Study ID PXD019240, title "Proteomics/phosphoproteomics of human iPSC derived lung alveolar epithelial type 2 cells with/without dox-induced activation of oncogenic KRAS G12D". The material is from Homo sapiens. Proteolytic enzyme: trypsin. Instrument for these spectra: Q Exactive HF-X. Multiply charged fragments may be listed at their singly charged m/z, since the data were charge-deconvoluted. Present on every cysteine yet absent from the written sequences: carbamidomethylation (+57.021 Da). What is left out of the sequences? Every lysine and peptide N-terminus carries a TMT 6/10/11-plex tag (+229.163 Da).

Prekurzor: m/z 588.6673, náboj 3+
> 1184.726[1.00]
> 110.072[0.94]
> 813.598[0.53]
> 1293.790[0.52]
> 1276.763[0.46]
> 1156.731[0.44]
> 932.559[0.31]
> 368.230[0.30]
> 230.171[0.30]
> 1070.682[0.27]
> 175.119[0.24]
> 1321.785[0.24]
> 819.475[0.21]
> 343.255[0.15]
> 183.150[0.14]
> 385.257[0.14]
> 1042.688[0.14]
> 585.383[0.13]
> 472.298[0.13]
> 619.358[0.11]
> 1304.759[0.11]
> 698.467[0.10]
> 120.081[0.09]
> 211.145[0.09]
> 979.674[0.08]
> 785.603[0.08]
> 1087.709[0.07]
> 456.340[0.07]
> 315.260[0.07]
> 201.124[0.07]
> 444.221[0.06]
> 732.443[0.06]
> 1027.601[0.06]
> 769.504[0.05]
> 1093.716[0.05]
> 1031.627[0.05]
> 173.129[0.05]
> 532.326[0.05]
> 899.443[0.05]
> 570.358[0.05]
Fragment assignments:
* 175.12 = y1
* 230.17 = intact tag
* 315.26 = a1
* 343.26 = b1
* 444.22 = y4
* 472.30 = b2
* 585.38 = b3
* 698.47 = b4
* 769.50 = b5
Plausible peptides: {"IEILAPPNGSVPGDR": "fairly high"}
Calculated mass: 1762.9780 Da; Backbone bonds with an ion: 7 of 14; From protein: Aminoacyl tRNA synthase complex-interacting multifunctional protein 1 (AIMP1, Q12904); Organism: Homo sapiens; Neutral mass: 1762.980 Da; Stretches of unproven order: P6-V11, P12-D14